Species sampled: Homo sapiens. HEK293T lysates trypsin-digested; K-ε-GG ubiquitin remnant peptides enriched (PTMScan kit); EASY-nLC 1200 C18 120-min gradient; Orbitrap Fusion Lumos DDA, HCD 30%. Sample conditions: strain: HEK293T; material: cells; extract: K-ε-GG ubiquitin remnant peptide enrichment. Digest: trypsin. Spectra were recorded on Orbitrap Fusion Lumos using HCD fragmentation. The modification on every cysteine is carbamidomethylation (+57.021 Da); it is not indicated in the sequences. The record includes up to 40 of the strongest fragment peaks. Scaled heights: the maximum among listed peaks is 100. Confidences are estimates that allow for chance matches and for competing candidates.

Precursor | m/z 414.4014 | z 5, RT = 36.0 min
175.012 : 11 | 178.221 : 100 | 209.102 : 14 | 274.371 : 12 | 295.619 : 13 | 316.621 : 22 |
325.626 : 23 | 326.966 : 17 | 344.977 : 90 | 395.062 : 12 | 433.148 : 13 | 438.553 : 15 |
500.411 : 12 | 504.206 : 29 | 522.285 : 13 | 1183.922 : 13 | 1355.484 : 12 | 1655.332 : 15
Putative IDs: {"HCAHGSLEDPK(gg)SITHHK": "55%", "another sequence or form": "45%"}
Precursor neutral mass: 2066.971 Da
Interpreted peaks:
522.285,y4
325.626,b6(2+)
504.206,b9(2+)
316.621,b6-18(2+)